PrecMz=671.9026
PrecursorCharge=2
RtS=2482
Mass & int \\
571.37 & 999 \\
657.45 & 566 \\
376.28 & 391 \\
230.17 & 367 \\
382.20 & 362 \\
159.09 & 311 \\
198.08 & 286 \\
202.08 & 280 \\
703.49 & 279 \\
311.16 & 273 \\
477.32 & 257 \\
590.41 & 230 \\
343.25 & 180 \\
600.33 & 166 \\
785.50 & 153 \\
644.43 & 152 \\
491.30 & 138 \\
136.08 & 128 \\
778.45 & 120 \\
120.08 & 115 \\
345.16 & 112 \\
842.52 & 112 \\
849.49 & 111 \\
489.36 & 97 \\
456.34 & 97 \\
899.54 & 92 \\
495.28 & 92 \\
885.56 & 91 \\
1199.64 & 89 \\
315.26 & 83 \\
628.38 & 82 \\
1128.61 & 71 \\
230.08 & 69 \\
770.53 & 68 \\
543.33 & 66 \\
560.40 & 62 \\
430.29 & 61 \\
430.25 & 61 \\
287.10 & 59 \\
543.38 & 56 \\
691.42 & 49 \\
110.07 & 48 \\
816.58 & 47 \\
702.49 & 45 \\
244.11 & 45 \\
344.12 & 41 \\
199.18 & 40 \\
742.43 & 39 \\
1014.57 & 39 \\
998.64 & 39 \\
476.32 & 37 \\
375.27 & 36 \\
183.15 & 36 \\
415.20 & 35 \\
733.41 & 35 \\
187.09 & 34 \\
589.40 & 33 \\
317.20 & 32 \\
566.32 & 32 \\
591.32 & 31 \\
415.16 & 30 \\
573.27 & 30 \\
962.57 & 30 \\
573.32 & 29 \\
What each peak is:
ion	m/z
imm(W)	159.09
tag ion	230.17
b3	345.16
y1	376.28
int WLD	415.20
y2	489.36
y3	560.40
b5	573.27
y4	657.45
y5	770.53
y6	885.56
y7	998.64
Proposed peptide: TGWLDLPALK(tmt), probability 99%
Molecular formula: C61[13C]4H104N13[15N]O16
Calculated monoisotopic mass: 1341.7859 Da
Mass error: +3.5 ppm
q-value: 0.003

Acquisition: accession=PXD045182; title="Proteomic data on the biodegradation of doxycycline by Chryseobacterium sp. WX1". The sample derives from Chryseobacterium sp. P567. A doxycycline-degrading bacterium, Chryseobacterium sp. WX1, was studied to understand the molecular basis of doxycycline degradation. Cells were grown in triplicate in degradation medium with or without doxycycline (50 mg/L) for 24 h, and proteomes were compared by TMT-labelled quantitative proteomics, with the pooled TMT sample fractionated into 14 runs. The sample: strain: WX1; material: cells; time: 24 h; medium: doxycycline degradation medium. Proteins were proteolysed with trypsin. Spectra were recorded on Orbitrap Exploris 480 using HCD fragmentation.